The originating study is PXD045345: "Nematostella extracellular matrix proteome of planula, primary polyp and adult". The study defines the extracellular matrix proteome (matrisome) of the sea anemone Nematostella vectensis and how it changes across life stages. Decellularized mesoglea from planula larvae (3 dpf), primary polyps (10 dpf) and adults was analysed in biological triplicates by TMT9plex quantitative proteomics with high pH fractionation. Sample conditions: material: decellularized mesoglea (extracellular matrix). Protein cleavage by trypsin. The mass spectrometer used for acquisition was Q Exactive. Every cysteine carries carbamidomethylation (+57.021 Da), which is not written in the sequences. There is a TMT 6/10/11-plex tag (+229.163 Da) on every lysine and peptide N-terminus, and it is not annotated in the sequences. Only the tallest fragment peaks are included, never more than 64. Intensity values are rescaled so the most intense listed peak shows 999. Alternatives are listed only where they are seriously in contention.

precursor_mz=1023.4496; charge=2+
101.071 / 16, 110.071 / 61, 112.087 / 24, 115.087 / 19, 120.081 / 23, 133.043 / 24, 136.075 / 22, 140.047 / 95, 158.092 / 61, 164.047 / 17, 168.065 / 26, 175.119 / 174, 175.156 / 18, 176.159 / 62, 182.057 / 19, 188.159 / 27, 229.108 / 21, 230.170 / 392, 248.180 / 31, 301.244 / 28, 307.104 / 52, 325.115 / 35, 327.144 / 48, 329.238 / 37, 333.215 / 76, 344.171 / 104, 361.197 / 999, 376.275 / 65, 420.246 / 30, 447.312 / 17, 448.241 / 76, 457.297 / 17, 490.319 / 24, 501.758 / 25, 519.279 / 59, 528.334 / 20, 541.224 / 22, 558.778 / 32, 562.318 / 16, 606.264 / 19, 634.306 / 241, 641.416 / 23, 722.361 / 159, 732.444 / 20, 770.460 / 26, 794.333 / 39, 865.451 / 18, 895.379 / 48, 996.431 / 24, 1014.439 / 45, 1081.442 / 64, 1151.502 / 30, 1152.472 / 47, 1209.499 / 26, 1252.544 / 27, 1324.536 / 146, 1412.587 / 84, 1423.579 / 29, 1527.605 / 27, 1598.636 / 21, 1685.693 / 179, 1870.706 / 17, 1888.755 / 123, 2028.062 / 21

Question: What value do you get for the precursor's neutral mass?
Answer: 2044.885 Da. Working: subtract the proton mass 1.00728 from the m/z, then multiply by 2.

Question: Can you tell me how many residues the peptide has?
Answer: 16 amino acid residues.

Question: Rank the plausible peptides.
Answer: MSADCTEGAGDVFDWR (99%)

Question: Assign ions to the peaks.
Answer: R-NH3 immonium at 112.087, F immonium at 120.081, C(cam) immonium at 133.043, y1-NH3 at 158.092, y1 at 175.119, intact tag at 230.170, a1 at 333.215, y2-NH3 at 344.171, y2 at 361.197, a2 at 420.246, b2 at 448.241, b3 at 519.279, y4-NH3 at 606.264, b4 at 634.306, y5 at 722.361, b5 at 794.333, b6 at 895.379, parent-H2O 2+ at 1014.439, b8 at 1081.442, y10 at 1151.502, b9 at 1152.472, b10 at 1209.499, y11 at 1252.544, b11 at 1324.536, y12 at 1412.587, b12 at 1423.579, y13 at 1527.605, y14 at 1598.636, b14 at 1685.693

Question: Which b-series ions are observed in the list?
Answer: b2, b3, b4, b5, b6, b8, b9, b10, b11, b12 and b14.

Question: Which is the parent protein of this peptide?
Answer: Pentraxin family member (NEMVEDRAFT_v1g179157, A7RL04), residues 143 to 158.

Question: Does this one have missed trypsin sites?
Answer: No, none.